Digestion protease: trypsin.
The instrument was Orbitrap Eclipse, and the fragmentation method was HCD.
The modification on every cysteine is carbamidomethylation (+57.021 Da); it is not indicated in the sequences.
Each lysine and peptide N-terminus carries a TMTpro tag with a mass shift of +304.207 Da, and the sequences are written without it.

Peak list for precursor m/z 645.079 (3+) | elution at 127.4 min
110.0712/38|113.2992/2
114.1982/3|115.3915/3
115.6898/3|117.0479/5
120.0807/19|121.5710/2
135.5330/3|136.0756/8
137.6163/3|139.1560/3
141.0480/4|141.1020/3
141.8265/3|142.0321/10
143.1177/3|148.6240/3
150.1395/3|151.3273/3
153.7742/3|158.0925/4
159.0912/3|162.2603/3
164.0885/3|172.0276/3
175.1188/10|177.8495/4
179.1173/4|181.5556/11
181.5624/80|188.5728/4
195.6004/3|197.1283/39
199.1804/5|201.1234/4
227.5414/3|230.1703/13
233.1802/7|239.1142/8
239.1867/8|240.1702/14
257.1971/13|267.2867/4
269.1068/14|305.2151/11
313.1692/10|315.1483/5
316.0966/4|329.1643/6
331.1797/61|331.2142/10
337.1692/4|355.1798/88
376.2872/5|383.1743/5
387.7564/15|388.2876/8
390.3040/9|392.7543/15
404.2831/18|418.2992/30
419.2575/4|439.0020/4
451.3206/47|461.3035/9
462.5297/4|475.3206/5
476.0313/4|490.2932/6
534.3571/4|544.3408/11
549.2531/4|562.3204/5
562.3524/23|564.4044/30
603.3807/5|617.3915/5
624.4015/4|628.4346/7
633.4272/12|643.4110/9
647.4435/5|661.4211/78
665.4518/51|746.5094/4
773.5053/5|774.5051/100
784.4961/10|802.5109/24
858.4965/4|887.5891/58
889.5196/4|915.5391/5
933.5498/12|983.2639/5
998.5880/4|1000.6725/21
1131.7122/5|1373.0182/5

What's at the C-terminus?
Lysine, written K.

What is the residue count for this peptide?
12 residues long.

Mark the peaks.
774.5051 b5, 661.4211 b4, 887.5891 b6, 665.4518 y3, 451.3206 y1, 110.0712 imm(H), 564.4044 y2, 802.5109 y4, 562.3524 b3, 1000.6725 b7, 404.2831 b1, 392.7543 y4-H2O++, 269.1068 internal MH, 633.4272 a4, 933.5498 y5, 544.3408 b3-H2O, 305.2151 cleaved tag, 784.4961 y4-H2O, 461.3035 b2, 643.4110 b4-H2O, 239.1142 internal HT, 1131.7122 b8, 915.5391 y5-H2O, 647.4435 y3-H2O, 376.2872 a1, 534.3571 a3, 746.5094 a5, 201.1234 internal TV

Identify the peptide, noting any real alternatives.
VGTVLLIMHTLK, very strong, 99%

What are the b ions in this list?
b1, b2, b3, b4, b5, b6, b7 and b8.

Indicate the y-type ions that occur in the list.
y1, y2, y3, y4 and y5.